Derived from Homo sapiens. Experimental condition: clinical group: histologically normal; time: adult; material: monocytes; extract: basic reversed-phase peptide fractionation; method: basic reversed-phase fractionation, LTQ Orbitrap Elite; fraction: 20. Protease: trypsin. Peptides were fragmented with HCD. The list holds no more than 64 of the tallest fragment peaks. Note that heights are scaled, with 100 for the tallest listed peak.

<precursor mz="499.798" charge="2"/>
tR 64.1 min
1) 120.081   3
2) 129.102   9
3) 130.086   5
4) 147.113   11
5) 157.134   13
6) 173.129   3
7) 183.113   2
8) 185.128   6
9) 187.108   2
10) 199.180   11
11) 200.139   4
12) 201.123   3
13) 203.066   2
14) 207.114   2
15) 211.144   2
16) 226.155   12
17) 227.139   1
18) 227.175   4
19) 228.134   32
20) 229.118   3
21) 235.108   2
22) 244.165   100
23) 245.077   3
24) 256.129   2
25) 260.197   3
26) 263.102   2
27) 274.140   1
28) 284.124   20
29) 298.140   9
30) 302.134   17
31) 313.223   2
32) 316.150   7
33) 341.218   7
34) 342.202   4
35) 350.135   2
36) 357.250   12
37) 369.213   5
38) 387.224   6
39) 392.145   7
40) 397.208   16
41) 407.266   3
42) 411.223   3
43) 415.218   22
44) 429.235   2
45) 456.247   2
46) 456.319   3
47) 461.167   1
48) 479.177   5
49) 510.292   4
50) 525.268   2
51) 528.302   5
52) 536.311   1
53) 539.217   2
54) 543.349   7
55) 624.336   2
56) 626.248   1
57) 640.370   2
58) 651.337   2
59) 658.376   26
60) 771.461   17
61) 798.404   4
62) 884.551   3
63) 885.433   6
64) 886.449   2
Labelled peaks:
| m/z | ion |
|---|---|
| 147.113 | y1 +K |
| 244.165 | y2 +P |
| 357.250 | y3 +I |
| 456.319 | y4 +V |
| 543.349 | y5 +S |
| 658.376 | y6 +D |
| 771.461 | y7 +I |
| 884.551 | y8 +L |
| 228.134 | b2 +(+43.01)-AL |
| 341.218 | b3 +I |
| 456.247 | b4 +D |
| 129.102 | y1-H2O |
| 130.086 | y1-NH3 |
| 226.155 | y2-H2O |
| 227.139 | y2-NH3 |
| 640.370 | y6-H2O |
| 525.268 | b5-H2O |
| 624.336 | b6-H2O |
| 200.139 | a2 |
| 313.223 | a3 |
| 187.108 | int SV |
| 199.180 | int LI-CO |
| 201.123 | int ID-CO |
| 203.066 | int DS |
| 211.144 | int IP |
| 227.175 | int LI |
| 229.118 | int ID |
| 284.124 | int DSV-H2O |
| 298.140 | int IDS-H2O |
| 302.134 | int DSV |
| 316.150 | int IDS |
| 342.202 | int LID |
| 415.218 | int IDSV |
| 429.235 | int LIDS |
Best match: (+43.01)-ALIDSVIPK
Assignment confidence: 99%
Formula: C45H79N11O14
Calculated monoisotopic mass: 997.5808 Da
Share of listed intensity explained: 76%
Backbone bonds with an ion: 8 of 8
Order not fixed by the main ion series: none